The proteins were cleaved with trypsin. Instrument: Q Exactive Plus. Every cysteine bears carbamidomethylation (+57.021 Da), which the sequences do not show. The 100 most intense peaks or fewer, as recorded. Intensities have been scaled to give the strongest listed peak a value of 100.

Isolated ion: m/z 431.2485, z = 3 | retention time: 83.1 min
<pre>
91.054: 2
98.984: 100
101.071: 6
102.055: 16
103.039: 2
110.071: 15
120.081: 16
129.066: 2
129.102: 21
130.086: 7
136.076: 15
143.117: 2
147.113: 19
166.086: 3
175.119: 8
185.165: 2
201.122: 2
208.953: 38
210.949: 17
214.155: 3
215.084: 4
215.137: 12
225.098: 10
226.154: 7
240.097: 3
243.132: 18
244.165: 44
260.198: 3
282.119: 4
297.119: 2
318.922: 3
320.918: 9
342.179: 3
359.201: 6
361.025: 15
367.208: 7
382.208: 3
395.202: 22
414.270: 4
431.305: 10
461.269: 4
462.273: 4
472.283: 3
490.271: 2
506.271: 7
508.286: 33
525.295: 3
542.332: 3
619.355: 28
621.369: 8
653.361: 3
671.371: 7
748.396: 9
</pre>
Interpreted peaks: 101.071 is imm Q | 102.055 is imm E | 110.071 is imm H | 129.102 is y1-H2O | 130.086 is y1-NH3 | 147.113 is y1 | 225.098 is b2 | 226.154 is y2-H2O | 244.165 is y2 | 282.119 is b3 | 367.208 is a4 | 395.202 is b4 | 414.270 is y4 | 490.271 is b5-H2O | 508.286 is b5 | 542.332 is y5 | 621.369 is b6 | 653.361 is y6-H2O | 671.371 is y6
Peptide candidates:
#1 SHGLLIEQGIPK	99%
Modifications: none | Elemental formula: C58H98N16O17 | Monoisotopic mass: 1290.7296 Da | Mass error: -4.6 ppm | Intensity explained: 40% | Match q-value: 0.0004 | Measured neutral mass: 1290.724 Da | Order not fixed by the main ion series: S1-H2, G9-I10